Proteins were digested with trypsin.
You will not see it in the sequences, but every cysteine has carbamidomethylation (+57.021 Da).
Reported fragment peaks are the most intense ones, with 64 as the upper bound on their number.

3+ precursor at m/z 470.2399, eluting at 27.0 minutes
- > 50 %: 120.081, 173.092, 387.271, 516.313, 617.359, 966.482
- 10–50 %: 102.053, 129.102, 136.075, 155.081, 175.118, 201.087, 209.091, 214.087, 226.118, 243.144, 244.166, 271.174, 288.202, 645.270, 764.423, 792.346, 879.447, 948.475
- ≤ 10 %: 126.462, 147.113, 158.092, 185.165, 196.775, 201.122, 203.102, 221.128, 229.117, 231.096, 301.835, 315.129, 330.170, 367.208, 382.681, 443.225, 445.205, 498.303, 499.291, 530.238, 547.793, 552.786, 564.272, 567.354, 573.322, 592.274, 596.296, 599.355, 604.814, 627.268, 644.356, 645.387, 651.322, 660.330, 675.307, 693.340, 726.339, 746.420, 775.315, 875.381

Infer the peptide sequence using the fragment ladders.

At charge 3+, a precursor m/z of 470.2399 gives a neutral mass of 1407.698 Da.

y series (read from the C-terminus; start 19.018, water plus a proton):
y1 175.118: +156.100 = R
y2 288.202: +113.084 = L/I
y3 387.271: +99.069 = V
y4 516.313: +129.042 = E
y5 617.359: +101.046 = T
y6 764.423: +147.064 = F
y7 879.447: +115.024 = D
y8 966.482: +87.035 = S
The whole peptide (MH+) lies 442.22 above the last y ion, matching an unassigned stretch

b series, read from the N-terminus, starting from a proton (1.007):
b2 201.087: +200.080 = a gap that may be A + E (this step gives no order)
b3 315.129: +114.042 = N
b4 443.225: +128.096 = K
b(n) 792.346: +349.121 = an unassigned stretch

The steps fix {200.080}NKSDFTEVLR, where a mass stands for residues that they leave open. L stands for leucine or isoleucine, which have the same mass.

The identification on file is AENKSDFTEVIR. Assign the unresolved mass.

Gap 200.080 -> AE (200.080)
Peptide mass: 1407.699 Da (calculated).

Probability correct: 0.99
Peak assignments: immonium F at 120.08; y1-NH3 at 158.09; a2 at 173.09; y1 at 175.12; b2 at 201.09; int EV-CO at 201.12; int TE-CO at 203.10; int EV at 229.12; int TE at 231.10; int NK at 243.14; y2-NH3 at 271.17; y2 at 288.20; b3 at 315.13; y3 at 387.27; b4 at 443.23; int NKSD at 445.21; y4-H2O at 498.30; y4-NH3 at 499.29; y4 at 516.31; y9 2+ at 547.79; y10-NH3 2+ at 596.30; y5-H2O at 599.36; y10 2+ at 604.81; y5 at 617.36; b6-H2O at 627.27; y11-H2O 2+ at 660.33; y6-H2O at 746.42; y6 at 764.42; b7-NH3 at 775.32; b7 at 792.35; b8-H2O at 875.38; y7 at 879.45; y8-H2O at 948.48; y8 at 966.48